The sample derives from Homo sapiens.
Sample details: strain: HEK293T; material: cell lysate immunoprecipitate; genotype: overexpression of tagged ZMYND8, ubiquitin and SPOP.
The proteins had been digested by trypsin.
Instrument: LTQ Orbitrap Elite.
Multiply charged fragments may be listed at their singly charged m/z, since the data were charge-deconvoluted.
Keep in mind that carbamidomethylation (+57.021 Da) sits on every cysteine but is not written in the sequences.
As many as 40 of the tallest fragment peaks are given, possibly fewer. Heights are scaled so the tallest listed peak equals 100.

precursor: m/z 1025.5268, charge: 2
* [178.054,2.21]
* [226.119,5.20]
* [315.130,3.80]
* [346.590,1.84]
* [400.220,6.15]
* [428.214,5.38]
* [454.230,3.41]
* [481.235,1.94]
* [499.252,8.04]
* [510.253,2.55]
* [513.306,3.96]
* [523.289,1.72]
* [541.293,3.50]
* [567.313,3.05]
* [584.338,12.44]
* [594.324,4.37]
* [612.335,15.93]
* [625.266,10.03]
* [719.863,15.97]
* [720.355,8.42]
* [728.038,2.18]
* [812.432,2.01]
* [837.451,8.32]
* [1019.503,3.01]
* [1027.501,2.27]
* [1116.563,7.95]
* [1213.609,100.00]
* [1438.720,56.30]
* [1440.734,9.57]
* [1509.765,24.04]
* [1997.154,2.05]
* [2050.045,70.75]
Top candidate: GAEGILAPQPPPPQQHQER 90%
PTMs: none; Molecular formula: C89H140N28O28; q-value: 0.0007; Organism: Homo sapiens; Order not fixed by the main ion series: G1-G4, P8-Q9, P12-R19
Identified fragments:
226.119  internal-PQ
315.130  b4
400.220  a5
428.214  b5
513.306  a6
523.289  b6-H2O
541.293  b6
584.338  a7
594.324  b7-H2O
612.335  b7
719.863  y12++
837.451  b9
1019.503  y8
1116.563  y9
1213.609  y10
1438.720  y12
1509.765  y13
2050.045  precursor